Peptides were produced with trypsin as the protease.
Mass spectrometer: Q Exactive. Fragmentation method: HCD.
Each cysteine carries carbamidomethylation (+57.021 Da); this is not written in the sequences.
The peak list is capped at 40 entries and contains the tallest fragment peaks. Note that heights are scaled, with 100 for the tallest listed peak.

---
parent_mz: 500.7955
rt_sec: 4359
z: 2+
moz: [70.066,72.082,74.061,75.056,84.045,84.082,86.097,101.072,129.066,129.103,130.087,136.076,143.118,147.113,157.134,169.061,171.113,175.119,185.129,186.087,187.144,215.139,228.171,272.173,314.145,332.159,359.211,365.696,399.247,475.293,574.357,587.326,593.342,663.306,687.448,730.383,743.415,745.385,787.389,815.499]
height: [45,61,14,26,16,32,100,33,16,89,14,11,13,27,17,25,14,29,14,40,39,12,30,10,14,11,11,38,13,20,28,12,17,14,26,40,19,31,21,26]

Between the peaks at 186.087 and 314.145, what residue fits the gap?
Here the gap is 128.058, a match for glutamine (Q) with its residue mass of 128.059.

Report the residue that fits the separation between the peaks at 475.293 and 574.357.
Gap of 99.064 observed, consistent with residue mass 99.068 for valine (V).

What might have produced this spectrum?
* GQQLVASAVK (confidence 99%)

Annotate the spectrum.
86.10: imm(L/I)
129.10: y1-H2O
72.08: imm(V)
186.09: b2
101.07: imm(Q)
84.08: imm(K-NH3)
228.17: y2-H2O
574.36: y6
147.11: y1
815.50: y8
169.06: b2-NH3
475.29: y5
84.05: imm(Q-NH3)
130.09: y1-NH3
314.15: b3
399.25: y8-H2O^2

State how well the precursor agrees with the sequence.
The mass error is +5.1 ppm, as the calculated m/z is 500.7929.

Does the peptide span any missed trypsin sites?
Zero.

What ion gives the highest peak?
The peak at m/z 86.097 is assigned to imm(L/I), which represents the immonium ion of leucine or isoleucine.